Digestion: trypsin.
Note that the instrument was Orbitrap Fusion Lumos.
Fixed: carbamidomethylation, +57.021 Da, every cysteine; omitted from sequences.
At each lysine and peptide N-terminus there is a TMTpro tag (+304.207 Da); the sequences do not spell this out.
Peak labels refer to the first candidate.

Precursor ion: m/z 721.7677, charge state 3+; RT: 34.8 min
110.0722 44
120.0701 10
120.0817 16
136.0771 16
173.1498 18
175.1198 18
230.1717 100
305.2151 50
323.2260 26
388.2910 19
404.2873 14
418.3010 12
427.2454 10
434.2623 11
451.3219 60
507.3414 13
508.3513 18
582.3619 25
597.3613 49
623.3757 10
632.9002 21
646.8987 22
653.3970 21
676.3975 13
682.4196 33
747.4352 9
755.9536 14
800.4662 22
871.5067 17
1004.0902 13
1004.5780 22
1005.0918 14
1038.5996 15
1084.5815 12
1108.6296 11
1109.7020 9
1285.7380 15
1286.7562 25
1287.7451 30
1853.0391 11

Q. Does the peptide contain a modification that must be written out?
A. The answer is no.

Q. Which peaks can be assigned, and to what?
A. y1 +K at 451.32; y2 +M at 582.36; y3 +A at 653.40; y4 +F at 800.47; y5 +A at 871.51; b1 +V at 404.29; b5++ at 597.36; b6++ +V at 646.90; b7++ +A at 682.42; b8++ +F at 755.95; b8-NH3++ at 747.44; internal KNE at 676.40; immonium F at 120.08; cleaved tag at 305.22

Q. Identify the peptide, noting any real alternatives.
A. VKNENVAFAMK
P(correct): 99%